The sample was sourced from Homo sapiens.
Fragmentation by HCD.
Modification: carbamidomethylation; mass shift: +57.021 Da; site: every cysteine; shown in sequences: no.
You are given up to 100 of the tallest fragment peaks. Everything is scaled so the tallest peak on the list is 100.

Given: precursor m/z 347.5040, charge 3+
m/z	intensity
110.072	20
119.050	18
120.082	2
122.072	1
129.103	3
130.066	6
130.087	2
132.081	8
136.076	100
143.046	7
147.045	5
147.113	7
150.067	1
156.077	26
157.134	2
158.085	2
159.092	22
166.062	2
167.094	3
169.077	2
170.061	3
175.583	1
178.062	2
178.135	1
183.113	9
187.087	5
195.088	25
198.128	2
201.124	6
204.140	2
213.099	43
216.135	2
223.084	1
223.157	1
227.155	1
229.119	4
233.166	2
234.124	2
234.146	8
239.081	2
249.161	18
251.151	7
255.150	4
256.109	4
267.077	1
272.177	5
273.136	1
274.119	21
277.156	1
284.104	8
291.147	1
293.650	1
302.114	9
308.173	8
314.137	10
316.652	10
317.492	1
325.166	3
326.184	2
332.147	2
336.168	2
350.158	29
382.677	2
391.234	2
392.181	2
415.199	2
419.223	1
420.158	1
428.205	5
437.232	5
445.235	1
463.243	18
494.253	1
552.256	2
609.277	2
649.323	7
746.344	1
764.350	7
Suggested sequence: YLDWIHGH
Conf.: confident, 99%
PTMs: none
Chemical formula: C50H65N13O12
Theoretical neutral mass: 1039.4876 Da
Explained intensity: 70%
Cleavages seen: 6 of 7
Source protein: Vitamin K-dependent protein C (PROC, P04070)
Species: Homo sapiens
Fragment assignments: 136.08: imm. Y, 213.10: y2, 350.16: y3, 156.08: y1, 195.09: y2-H2O, 159.09: imm. W, 274.12: int DW-CO, 110.07: imm. H, 249.16: a2, 463.24: y4, 302.11: int DW, 308.17: int IHG, 251.15: int IH, 649.32: y5, 764.35: y6, 201.12: int LD-CO, 437.23: int WIH, 229.12: int LD, 325.17: y5++, 332.15: y3-H2O, 415.20: int LDW, 392.18: b3, 552.26: int DWIH, 382.68: y6++, 175.58: y3++, 277.16: b2, 494.25: int WIHG, 746.34: y6-H2O, 445.24: y4-H2O, 223.16: int IH-CO